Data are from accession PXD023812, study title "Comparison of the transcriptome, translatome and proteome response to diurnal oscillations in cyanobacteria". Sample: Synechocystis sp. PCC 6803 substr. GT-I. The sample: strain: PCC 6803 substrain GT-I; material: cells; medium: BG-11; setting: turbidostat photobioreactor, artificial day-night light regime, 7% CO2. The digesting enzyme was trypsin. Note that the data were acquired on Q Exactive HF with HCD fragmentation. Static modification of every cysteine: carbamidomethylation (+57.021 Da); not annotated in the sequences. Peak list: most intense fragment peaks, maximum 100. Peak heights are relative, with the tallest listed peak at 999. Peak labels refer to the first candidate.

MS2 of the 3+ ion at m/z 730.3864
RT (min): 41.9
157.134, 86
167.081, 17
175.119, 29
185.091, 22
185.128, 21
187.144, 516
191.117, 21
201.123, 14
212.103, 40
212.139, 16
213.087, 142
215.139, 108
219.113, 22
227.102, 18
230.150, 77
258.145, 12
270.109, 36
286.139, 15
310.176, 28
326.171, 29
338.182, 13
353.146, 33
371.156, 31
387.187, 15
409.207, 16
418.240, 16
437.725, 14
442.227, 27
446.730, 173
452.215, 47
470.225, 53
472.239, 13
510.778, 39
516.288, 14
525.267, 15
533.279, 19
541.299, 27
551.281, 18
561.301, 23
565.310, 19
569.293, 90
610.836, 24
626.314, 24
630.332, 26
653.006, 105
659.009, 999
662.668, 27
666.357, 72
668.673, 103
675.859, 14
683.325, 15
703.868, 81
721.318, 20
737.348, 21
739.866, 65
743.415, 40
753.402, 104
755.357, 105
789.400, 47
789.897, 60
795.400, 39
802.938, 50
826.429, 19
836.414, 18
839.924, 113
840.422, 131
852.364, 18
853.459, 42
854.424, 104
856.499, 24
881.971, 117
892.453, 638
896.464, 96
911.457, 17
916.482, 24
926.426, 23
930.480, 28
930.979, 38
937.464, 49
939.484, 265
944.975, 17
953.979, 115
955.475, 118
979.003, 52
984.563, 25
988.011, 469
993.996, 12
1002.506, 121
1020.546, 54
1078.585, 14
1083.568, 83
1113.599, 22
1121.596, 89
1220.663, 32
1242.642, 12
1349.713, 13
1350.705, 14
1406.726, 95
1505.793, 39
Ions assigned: 659.009 (y18+++), 892.453 (y7), 187.144 (a2), 988.011 (y18++), 939.484 (y17++), 446.730 (y7++), 213.087 (int PN[+0.9840]), 881.971 (y16++), 215.139 (b2), 753.402 (y13++), 1406.726 (y12), 569.293 (int PN[+0.9840]GTVV), 1121.596 (y9), 703.868 (y12++), 230.150 (int TK), 666.357 (y5), 1020.546 (y8), 470.225 (int PN[+0.9840]GTV), 979.003 (y18-H2O++), 802.938 (y14++), 853.459 (y15++), 1505.793 (y13), 795.400 (y6), 510.778 (y8++), 930.979 (y17-NH3++), 270.109 (int PN[+0.9840]G), 1220.663 (y10), 371.156 (int PN[+0.9840]GT), 175.119 (y1), 326.171 (int LPN[+0.9840]), 930.480 (y17-H2O++), 610.836 (y10++), 561.301 (y9++), 185.091 (int PN[+0.9840]-CO), 565.310 (y4), 227.102 (int PE), 409.207 (b4-H2O), 212.139 (int TK-H2O), 387.187 (int GEVT), 286.139 (int VGE), 201.123 (int TV), 1350.705 (y11 13C), 437.725 (y7-H2O++), 338.182 (y2), 1349.713 (y11), 258.145 (int GTV)
Likeliest peptide: TLPN[+0.9840]GTVVGEVTKPETINYR
Reliability: almost certain
Modifications: deamidation on N4; Monoisotopic mass: 2188.1376 Da; Precursor error: -0.1 ppm; Bond coverage: 17 of 19; Source protein: DNA-directed RNA polymerase subunit gamma (rpoC1, P74177); Protein positions: 29-48; Neutral mass: 2188.137 Da; Order taken from the database: T1-L2, I17-N18